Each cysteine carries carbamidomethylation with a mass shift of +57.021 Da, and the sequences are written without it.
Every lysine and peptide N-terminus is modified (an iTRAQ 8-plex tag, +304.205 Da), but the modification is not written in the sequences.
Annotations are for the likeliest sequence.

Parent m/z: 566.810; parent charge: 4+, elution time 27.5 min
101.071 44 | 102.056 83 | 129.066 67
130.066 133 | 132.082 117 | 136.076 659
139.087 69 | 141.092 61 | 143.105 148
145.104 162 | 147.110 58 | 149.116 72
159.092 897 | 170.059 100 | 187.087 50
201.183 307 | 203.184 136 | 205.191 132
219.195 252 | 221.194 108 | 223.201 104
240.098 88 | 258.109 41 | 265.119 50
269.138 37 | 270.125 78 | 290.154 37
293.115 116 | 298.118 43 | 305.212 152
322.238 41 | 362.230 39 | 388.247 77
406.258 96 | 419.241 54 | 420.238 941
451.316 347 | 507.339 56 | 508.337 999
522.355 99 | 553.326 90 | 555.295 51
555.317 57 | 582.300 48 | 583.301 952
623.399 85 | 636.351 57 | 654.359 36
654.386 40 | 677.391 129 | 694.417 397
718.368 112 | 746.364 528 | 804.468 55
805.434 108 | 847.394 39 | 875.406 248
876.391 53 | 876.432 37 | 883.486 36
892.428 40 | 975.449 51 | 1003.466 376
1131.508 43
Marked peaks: 451.316 (y1 +K); 522.355 (y2 +A); 623.399 (y3 +T); 406.258 (b1 +T); 553.326 (b2 +F); 654.386 (b3 +T); 883.486 (b5 +TQ); 101.071 (immonium Q); 102.056 (immonium E); 305.212 (whole tag)
Possible identities:
1. TFTTQETITNAETAK (90%)
Modifications: only the fixed ones
Theoretical neutral mass: 2263.2157 Da
Bonds covered: 7 of 14
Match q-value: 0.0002
Stretches of unproven order: T4-Q5, E6-E12

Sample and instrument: Taxon: Felis catus. Experimental condition: time: 7 days post-infection. Protease: trypsin. MS/MS acquired on TripleTOF 5600.